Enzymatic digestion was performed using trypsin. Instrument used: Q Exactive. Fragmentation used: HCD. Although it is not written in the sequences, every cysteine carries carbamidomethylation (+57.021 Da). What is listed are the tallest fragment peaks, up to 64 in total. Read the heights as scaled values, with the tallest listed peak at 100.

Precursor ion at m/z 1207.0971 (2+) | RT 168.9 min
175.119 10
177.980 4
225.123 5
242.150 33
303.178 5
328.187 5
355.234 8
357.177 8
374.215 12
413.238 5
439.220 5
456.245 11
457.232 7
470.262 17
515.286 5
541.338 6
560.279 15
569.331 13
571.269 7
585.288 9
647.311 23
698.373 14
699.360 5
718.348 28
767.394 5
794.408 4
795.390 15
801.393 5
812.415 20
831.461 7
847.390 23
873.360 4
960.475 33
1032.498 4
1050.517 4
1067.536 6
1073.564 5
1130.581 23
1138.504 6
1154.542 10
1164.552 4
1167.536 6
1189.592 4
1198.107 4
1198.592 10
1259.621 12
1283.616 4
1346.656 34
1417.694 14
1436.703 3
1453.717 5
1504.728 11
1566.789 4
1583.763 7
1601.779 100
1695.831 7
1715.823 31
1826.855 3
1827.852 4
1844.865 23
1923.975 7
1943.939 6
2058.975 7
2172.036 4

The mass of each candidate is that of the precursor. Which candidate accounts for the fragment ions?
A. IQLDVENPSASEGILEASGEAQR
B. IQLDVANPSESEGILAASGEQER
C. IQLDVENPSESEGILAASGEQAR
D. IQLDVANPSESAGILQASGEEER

Choice A, IQLDVENPSASEGILEASGEAQR. The counts of b and y ions that match are 32 for A, 19 for B, 21 for C and 12 for D.

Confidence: 0.99
Peak identities: y(1) 175.119 | b(2)-NH3 225.123 | b(2) 242.150 | y(2) 303.178 | internal LDV 328.187 | b(3) 355.234 | internal QLD 357.177 | y(3) 374.215 | internal EGIL 413.238 | internal QLDV 456.245 | internal LDVE 457.232 | b(4) 470.262 | a(5) 541.338 | y(5) 560.279 | b(5) 569.331 | y(6) 647.311 | b(6) 698.373 | y(7) 718.348 | b(7)-H2O 794.408 | b(7)-NH3 795.390 | y(16)++ 801.393 | b(7) 812.415 | y(8) 847.390 | y(9) 960.475 | b(10)-NH3 1050.517 | b(10) 1067.536 | y(10) 1073.564 | y(11) 1130.581 | parent-NH3++ 1198.592 | y(12) 1259.621 | b(12) 1283.616 | y(13) 1346.656 | y(14) 1417.694 | b(14)-NH3 1436.703 | b(14) 1453.717 | y(15) 1504.728 | b(15) 1566.789 | y(16)-H2O 1583.763 | y(16) 1601.779 | b(16) 1695.831 | y(17) 1715.823 | y(18)-H2O 1826.855 | y(18)-NH3 1827.852 | y(18) 1844.865 | y(19) 1943.939 | y(20) 2058.975 | y(21) 2172.036